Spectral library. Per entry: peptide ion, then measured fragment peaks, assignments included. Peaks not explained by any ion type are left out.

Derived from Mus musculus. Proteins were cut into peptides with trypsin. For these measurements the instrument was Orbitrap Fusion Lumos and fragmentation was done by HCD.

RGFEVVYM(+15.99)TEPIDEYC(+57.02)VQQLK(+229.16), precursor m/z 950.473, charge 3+
120.081 8 immonium F
136.076 28 immonium Y
230.170 30 intact tag
245.077 11 internal DE
326.171 29 internal PID
376.276 100 y1
455.214 15 internal EPID
489.360 55 y2
490.241 15 b4
561.316 7 a5
589.309 14 b5
600.393 11 y3-NH3
617.418 37 y3
660.383 19 a6
688.378 34 b6
728.451 21 y4-NH3
745.477 38 y4
823.446 24 a7
844.545 21 y5
851.440 30 b7
998.477 7 b8
1004.577 18 y6
1164.568 29 b10-CH4SO
1167.640 7 y7
1200.571 14 a10
1228.566 49 b10
1411.711 12 y9
1489.735 11 b13-CH4SO
1490.733 12 b13-CH4SO isotope
Confidence: near certain

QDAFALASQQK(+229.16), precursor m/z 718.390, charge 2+
120.081 57 immonium F
226.082 17 b2-H2O
230.170 100 intact tag
244.092 32 b2
297.119 18 b3-H2O
298.103 23 b3-NH3
315.130 55 b3
334.140 17 internal DAF
376.276 88 y1
445.172 30 b4-NH3
504.334 43 y2
632.393 20 y3
790.462 73 y5
903.546 27 y6
974.583 24 y7
Confidence: near certain

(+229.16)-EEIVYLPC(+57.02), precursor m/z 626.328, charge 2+
136.076 28 immonium Y
179.048 40 y1
230.170 19 intact tag
276.101 100 y2
331.218 3 a1
359.213 8 b1
460.260 6 a2
488.255 41 b2
573.344 12 a3
601.339 68 b3
672.412 10 a4
700.407 100 b4
835.475 16 a5
863.470 53 b5
948.560 3 a6
976.554 5 b6
Confidence: near certain